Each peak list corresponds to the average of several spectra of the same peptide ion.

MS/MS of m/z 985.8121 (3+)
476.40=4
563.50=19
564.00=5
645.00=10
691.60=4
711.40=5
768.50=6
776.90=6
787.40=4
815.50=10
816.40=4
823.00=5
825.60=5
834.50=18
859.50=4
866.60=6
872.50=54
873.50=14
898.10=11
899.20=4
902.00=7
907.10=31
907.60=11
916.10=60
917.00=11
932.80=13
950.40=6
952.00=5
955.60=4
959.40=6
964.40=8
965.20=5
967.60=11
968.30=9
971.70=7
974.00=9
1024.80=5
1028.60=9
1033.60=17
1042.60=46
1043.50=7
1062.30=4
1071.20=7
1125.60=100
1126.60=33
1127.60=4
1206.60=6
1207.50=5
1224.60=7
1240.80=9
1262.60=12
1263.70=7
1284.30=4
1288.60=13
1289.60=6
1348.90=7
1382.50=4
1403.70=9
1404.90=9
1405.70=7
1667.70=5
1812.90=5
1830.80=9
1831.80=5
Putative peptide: EDGQIQDTHSISAGLDYPGVGPELSELK - 0.99
Modifications: none
Elemental formula: C127H199N33O48
Taxon: Schizosaccharomyces pombe
Order not fixed by the main ion series: E1-I11, G14-L15, G19-V20, P22-L24, L27-K28
Assignments:
* 476.40 = y4
* 563.50 = y11^2
* 645.00 = y12^2
* 711.40 = b14-H2O^2
* 776.90 = b15^2
* 787.40 = y15^2
* 815.50 = y7
* 816.40 = y7 iso1
* 823.00 = y16^2
* 834.50 = b16^2
* 866.60 = y17^2
* 872.50 = y8
* 873.50 = y8 iso1
* 907.10 = b17-H2O^2
* 916.10 = b17^2
* 955.60 = b18-H2O^2
* 964.40 = b18^2
* 1028.60 = y10
* 1033.60 = b20-H2O^2
* 1042.60 = b20^2
* 1071.20 = b21^2
* 1125.60 = y11
* 1126.60 = y11 iso1
* 1206.60 = b11-H2O
* 1224.60 = b11
* 1240.80 = b24^2
* 1284.30 = b25^2
* 1288.60 = y12
* 1289.60 = y12 iso1
* 1348.90 = b26^2
* 1382.50 = b13
* 1403.70 = y13
* 1404.90 = y27-H2O^2 or b27^2
* 1667.70 = b16
* 1830.80 = b17
* 1831.80 = b17 iso1

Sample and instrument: Source organism: Schizosaccharomyces pombe. Fragmented using CID. Fragment m/z values are accurate only to about 0.5.